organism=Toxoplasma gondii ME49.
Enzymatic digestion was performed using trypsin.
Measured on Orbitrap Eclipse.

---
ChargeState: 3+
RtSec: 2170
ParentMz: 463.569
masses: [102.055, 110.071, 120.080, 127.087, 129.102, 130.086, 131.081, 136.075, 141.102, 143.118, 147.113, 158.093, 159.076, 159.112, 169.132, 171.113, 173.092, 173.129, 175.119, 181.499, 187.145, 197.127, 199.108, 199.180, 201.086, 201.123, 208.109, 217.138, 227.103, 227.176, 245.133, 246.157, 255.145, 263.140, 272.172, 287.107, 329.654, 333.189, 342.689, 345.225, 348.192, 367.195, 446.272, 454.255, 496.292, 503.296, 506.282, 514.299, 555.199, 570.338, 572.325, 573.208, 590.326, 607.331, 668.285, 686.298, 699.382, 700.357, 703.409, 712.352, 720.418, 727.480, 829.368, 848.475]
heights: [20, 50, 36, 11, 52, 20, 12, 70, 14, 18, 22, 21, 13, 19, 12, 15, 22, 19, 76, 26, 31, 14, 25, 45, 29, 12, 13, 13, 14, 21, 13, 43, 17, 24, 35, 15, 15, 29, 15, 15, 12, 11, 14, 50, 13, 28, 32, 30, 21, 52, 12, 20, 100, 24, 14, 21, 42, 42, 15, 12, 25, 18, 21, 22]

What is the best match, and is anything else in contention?
C(cam)TSHSLISGLSAR
Chance of being right: 99%

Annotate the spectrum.
y6	590.33
y1	175.12
imm H	110.07
y2	246.16
y3	333.19
y5	503.30
b5-H2O	555.20
y1-NH3	158.09
b6	686.30
b5	573.21
y7	703.41
b5^2	287.11
b6-H2O	668.29
y4	446.27

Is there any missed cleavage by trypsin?
None.

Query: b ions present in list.
b5 and b6.